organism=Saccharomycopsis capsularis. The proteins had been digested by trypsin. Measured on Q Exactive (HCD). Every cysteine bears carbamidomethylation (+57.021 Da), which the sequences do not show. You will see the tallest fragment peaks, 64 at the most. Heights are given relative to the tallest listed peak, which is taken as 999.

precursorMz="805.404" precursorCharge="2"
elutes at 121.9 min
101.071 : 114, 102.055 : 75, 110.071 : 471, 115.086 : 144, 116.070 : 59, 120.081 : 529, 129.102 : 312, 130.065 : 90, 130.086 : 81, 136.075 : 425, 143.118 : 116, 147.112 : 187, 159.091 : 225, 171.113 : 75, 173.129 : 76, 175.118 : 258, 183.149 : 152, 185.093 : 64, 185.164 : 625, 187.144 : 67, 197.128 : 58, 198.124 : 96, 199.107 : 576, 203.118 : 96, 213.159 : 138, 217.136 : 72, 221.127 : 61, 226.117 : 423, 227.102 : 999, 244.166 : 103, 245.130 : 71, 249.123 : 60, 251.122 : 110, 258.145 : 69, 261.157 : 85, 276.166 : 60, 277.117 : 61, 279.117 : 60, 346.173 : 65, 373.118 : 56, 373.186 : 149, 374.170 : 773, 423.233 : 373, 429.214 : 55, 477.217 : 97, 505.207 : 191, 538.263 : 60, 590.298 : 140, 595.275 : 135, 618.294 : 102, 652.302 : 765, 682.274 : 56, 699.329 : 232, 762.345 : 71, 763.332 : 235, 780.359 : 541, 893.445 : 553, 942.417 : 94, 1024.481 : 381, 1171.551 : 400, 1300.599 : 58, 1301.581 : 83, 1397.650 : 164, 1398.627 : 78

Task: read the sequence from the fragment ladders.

The precursor's neutral mass is 1608.793 Da, given m/z 805.404 and charge 2+.

y series | from C-terminus | start H2O + H+ (19.018):
y1 175.118: +156.100 = R
y2 276.166: +101.048 = T
y3 423.233: +147.067 = F
y4 538.263: +115.030 = D
y5 595.275: +57.012 = G
y6 652.302: +57.027 = G
y7 780.359: +128.057 = Q
y8 893.445: +113.086 = L/I
y9 1024.481: +131.036 = M
y10 1171.551: +147.070 = F
y11 1300.599: +129.048 = a mass that would fit E
y12 1397.650: +97.051 = P
Intact peptide (MH+) less the final y ion: 212.15 = possibly L/I + V (order not shown)

What the steps support is <gap 212.15>P<gap 129.048>FMLQGGDFTR; they leave the rest open. L stands for leucine or isoleucine, which have the same mass.

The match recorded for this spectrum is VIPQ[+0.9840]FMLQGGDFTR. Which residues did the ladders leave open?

The gap of 212.15 is VI, calculated 212.152.
The gap of 129.048 is Q[+0.9840], calculated 129.043.
Calculated mass 1608.797 Da; observed 1608.793 Da.

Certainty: almost certain, 99%
Explained peaks: {"101.071": "immonium Q", "120.081": "immonium F", "175.118": "y1", "185.164": "a2", "199.107": "int. PQ[+0.9840]-28", "213.159": "b2", "217.136": "int. ML-28", "221.127": "int. FT-28", "227.102": "int. PQ[+0.9840]", "245.130": "int. ML", "249.123": "int. FT", "251.122": "int. FM-28", "276.166": "y2", "277.117": "int. Q[+0.9840]F", "279.117": "int. FM", "374.170": "int. PQ[+0.9840]F", "423.233": "y3", "505.207": "int. PQ[+0.9840]FM", "538.263": "y4", "595.275": "y5", "618.294": "int. PQ[+0.9840]FML", "652.302": "y6", "699.329": "y12^2", "762.345": "y7-18", "763.332": "y7-17", "780.359": "y7", "893.445": "y8", "1024.481": "y9", "1171.551": "y10", "1300.599": "y11", "1397.650": "y12"}